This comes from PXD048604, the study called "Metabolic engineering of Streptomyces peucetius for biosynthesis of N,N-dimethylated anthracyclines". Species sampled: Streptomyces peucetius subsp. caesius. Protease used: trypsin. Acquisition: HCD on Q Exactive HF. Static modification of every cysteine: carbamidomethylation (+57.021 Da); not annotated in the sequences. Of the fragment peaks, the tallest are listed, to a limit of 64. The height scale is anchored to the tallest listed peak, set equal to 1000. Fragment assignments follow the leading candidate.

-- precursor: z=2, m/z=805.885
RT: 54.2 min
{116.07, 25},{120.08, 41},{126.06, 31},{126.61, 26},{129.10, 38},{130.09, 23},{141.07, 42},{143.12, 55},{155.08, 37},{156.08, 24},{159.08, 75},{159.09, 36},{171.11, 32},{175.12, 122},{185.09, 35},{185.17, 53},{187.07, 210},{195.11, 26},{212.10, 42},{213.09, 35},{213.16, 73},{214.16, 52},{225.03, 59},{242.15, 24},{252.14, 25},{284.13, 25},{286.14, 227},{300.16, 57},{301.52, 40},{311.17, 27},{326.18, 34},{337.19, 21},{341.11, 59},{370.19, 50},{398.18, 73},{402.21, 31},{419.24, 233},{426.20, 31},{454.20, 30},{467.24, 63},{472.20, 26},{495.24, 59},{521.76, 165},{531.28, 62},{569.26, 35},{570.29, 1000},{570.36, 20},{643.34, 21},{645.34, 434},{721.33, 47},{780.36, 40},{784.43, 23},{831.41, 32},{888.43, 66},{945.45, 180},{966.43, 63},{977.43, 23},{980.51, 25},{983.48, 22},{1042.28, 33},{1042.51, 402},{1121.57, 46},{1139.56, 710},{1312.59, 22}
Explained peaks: 175.12 = y1 +R, 419.24 = y3 +PF, 645.34 = y5 +PE, 831.41 = y6 +W, 888.43 = y7 +G, 945.45 = y8 +G, 1042.51 = y9 +P, 521.76 = y9^2, 1139.56 = y10 +P, 570.29 = y10^2, 187.07 = b2 +GE, 300.16 = b3 +L, 472.20 = b5 +GD, 569.26 = b6 +P, 780.36 = b9 +PGG, 966.43 = b10 +W, 402.21 = y3-NH3, 454.20 = b5-H2O, 159.08 = a2, 143.12 = int. LG-CO, 155.08 = int. PG, 171.11 = int. LG, 185.09 = int. DP-CO, 195.11 = int. PP, 212.10 = int. PGG, 213.09 = int. DP, 252.14 = int. PPG, 286.14 = int. LGD, 398.18 = int. PGGW, 495.24 = int. PPGGW, 120.08 = imm(F), 159.09 = imm(W)
Candidate sequences:
* GELGDPPGGWPEPFR (confidence 0.99)
Molecular formula: C74H103N19O22 | Calculated mass: 1609.7525 Da | Intensity explained: 80% | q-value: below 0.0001 | Protein's organism: Streptomyces peucetius